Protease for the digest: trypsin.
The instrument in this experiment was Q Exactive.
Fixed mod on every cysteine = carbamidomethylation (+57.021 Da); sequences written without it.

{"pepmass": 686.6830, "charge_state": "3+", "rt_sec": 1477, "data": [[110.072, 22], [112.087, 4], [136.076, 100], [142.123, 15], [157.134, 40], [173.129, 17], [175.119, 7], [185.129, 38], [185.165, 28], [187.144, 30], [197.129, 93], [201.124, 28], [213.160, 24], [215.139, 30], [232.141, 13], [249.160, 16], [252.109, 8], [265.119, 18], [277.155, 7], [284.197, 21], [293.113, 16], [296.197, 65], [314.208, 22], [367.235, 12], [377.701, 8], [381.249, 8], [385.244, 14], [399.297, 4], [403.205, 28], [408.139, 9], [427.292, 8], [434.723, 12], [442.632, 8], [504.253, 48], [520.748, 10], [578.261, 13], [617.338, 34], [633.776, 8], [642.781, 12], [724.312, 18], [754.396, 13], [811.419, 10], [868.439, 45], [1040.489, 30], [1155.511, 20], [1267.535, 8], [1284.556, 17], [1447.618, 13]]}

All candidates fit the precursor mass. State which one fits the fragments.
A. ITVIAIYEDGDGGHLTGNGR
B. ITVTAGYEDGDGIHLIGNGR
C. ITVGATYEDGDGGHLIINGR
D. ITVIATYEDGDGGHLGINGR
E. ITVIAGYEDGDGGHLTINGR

(A)

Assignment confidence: almost certain
What each peak is: {"imm. H": 110.072, "imm. R-NH3": 112.087, "imm. Y": 136.076, "internal-IA-CO": 157.134, "internal-TV-CO": 173.129, "y1": 175.119, "internal-IA": 185.129, "internal-VI-CO": 185.165, "a2": 187.144, "b2-H2O": 197.129, "internal-TV": 201.124, "internal-VI": 213.160, "b2": 215.139, "y2": 232.141, "internal-IY-CO": 249.160, "internal-GGH": 252.109, "internal-YE-CO": 265.119, "internal-IY": 277.155, "internal-VIA": 284.197, "internal-YE": 293.113, "b3-H2O": 296.197, "b3": 314.208, "y7 2+": 377.701, "internal-TVIA": 385.244, "a4": 399.297, "y4": 403.205, "internal-YED": 408.139, "b4": 427.292, "y9 2+": 434.723, "y5": 504.253, "y11 2+": 520.748, "y12 2+": 578.261, "y6": 617.338, "y13-H2O 2+": 633.776, "y13 2+": 642.781, "y14 2+": 724.312, "y7": 754.396, "y8": 811.419, "y9": 868.439, "y11": 1040.489, "y12": 1155.511, "y13-NH3": 1267.535, "y13": 1284.556, "y14": 1447.618}